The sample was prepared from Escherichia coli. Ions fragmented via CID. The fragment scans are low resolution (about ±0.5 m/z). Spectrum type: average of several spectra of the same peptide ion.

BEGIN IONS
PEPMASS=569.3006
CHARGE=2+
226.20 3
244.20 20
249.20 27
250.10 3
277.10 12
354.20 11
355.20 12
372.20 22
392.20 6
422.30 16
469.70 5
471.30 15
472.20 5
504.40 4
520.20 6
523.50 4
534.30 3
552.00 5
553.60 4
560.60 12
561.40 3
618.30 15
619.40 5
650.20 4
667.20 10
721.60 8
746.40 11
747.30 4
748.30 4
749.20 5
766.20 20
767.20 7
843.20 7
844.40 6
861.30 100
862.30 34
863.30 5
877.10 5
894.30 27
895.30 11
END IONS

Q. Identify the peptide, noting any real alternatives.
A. YIDQFVQPK
Reliability: very strong, 99%

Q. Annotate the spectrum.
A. 226.20 y2-H2O; 244.20 y2; 249.20 a2; 277.10 b2; 354.20 y3-H2O; 355.20 y3-NH3; 372.20 y3; 392.20 b3; 422.30 y7-H2O++; 471.30 y4; 472.20 y4 M+1; 520.20 b4; 560.60 precursor-H2O++; 618.30 y5; 619.40 y5 M+1; 650.20 b5-NH3; 667.20 b5; 746.40 y6; 747.30 y6 M+1; 749.20 b6-NH3; 766.20 b6; 767.20 b6 M+1; 861.30 y7; 862.30 y7 M+1; 894.30 b7; 895.30 b7 M+1

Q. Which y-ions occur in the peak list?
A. y2, y3, y4, y5, y6 and y7.